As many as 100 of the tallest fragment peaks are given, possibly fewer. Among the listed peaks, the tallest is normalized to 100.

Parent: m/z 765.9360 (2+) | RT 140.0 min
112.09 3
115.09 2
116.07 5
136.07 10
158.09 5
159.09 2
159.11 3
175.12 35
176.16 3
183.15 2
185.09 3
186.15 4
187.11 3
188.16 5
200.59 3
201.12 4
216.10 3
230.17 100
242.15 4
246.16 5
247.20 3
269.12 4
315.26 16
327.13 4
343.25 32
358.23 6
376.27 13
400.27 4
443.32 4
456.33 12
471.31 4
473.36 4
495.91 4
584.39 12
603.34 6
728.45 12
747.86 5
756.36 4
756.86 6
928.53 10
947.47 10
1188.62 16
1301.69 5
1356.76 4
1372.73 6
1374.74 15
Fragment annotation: 175.12: y1 +R, 603.34: y5, 947.47: y9, 1188.62: y11 +LQ, 343.25: b1 +[+229.1629]-L, 456.33: b2 +L, 584.39: b3 +Q, 728.45: b5 +SG, 928.53: b7 +AE, 1356.76: b11, 158.09: y1-17, 315.26: a1, 159.11: internal SV-28, 187.11: internal SV, 201.12: internal LS, 216.10: internal QS, 242.15: internal LQ, 112.09: immonium R-17, 230.17: tag ion
Suggested sequence: [+229.1629]-LLQSGAELSVER
Estimated confidence: 99%
Lower-ranked matches: -
Modified residues: a TMT 6/10/11-plex tag on the N-terminus
Formula: C63[13C]4H116N17[15N]O22
Precursor error: -2.7 ppm
Matched intensity: 69%
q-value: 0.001
Precursor neutral mass: 1529.857 Da
Residues the ladder does not order: S4-G5, A6-E7, L8-E11

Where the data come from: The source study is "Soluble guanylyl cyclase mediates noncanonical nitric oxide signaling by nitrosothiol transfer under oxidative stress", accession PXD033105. Species in the dataset: Mus musculus and Rattus norvegicus. The peptides result from digestion with trypsin. Mass spectrometer used: Q Exactive HF.